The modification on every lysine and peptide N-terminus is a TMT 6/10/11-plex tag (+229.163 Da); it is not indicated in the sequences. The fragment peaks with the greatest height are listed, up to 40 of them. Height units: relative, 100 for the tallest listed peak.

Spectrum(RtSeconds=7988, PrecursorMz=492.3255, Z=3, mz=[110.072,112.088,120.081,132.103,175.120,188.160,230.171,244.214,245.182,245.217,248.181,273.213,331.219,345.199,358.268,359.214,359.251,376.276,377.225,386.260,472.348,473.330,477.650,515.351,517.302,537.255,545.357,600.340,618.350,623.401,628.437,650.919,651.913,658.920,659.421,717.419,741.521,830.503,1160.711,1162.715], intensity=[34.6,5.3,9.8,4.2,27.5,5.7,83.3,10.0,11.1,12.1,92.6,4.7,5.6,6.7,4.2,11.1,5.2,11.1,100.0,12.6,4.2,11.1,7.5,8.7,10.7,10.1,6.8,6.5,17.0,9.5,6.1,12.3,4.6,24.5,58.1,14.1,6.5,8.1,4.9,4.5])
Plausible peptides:
* GVMTVLIKR: 99%
Molecular formula: C61[13C]8H125N15[15N]2O15S; Calculated monoisotopic mass: 1473.9471 Da; Precursor error: +5.1 ppm; Matched intensity: 31%; Backbone bonds with an ion: 6 of 8; Source protein: Heat shock cognate 71 kDa protein (HSPA8, P11142); Residues: 408-416; Precursor neutral mass: 1473.955 Da; Cleavage: one end was not made by the enzyme; Stretches of unproven order: G1-V2, I7-K8
Marked peaks: 230.171 tag ion, 175.120 y1, 618.350 b4, 717.419 b5, 386.260 b2, 517.302 b3, 515.351 y2-NH3, 830.503 b6, 545.357 y7²⁺, 741.521 y4-NH3, 600.340 b4-H2O, 628.437 y3-NH3, 112.088 imm. R-NH3, 358.268 a2

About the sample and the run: Species sampled: Homo sapiens. MHC class I peptides immunoprecipitated with heavy-labelled hipMHC standards added, size-exclusion filtered, TMT 6-plex labelled, SP3 cleanup; C18 trap and analytical capillary column, Q Exactive HF-X. Experimental condition: strain: SK-MEL-28; material: cultured cells; extract: MHC class I immunoprecipitated peptides. Proteins were digested with trypsin. Ions fragmented via HCD.